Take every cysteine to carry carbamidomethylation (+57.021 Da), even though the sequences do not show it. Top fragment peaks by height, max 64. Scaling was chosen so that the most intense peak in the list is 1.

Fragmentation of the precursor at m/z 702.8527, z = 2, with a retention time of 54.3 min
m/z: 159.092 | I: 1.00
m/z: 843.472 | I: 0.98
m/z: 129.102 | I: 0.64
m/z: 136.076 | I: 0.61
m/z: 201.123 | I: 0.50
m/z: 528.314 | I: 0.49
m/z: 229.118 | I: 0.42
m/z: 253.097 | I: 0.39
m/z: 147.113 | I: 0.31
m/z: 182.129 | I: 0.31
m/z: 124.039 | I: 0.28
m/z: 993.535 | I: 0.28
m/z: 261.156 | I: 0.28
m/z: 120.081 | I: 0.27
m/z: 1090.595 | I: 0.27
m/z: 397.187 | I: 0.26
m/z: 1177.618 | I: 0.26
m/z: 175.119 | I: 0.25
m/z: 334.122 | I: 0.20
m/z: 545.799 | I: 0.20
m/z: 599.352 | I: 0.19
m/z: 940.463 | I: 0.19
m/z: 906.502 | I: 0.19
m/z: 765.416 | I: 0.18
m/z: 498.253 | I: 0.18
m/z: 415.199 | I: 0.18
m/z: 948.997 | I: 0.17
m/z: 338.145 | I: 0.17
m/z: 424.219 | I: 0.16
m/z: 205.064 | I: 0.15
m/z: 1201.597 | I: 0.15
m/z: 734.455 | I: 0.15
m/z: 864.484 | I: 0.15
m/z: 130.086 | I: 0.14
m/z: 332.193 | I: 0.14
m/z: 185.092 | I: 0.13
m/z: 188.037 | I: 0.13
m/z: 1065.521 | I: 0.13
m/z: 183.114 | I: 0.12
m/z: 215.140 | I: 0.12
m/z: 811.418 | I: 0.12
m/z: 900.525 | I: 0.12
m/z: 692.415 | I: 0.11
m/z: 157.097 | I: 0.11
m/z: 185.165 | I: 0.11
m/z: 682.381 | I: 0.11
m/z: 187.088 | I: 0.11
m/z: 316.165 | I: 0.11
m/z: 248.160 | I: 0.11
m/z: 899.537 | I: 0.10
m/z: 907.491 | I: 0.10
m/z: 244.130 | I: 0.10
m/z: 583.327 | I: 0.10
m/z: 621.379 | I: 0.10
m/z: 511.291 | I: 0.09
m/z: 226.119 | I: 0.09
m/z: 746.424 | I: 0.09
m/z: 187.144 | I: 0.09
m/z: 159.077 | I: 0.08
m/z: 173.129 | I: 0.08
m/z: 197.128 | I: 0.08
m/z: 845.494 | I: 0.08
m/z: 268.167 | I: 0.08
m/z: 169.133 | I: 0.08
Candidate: EVWM[Oxidation]PFAPVANK - almost certain
Mods: oxidation on M4; Chemical formula: C66H97N15O17S; Calculated monoisotopic mass: 1403.6908 Da; Error: +0.1 ppm; Share of listed intensity explained: 47%; Backbone bonds with an ion: 9 of 11; Neutral mass: 1403.691 Da
Fragment annotation:
120.08 F immonium
129.10 y1-H2O
130.09 y1-NH3
147.11 y1
159.09 W immonium
201.12 a2
229.12 b2
244.13 y2-NH3
261.16 y2
268.17 int(APV)
316.17 int(PFA)
332.19 y3
397.19 b3-H2O
415.20 b3
511.29 y5-NH3
528.31 y5
583.33 int(PFAPVA)
599.35 y6
746.42 y7
843.47 y8

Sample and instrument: Digest: trypsin. Instrument: Orbitrap Exploris 480; fragmentation: HCD.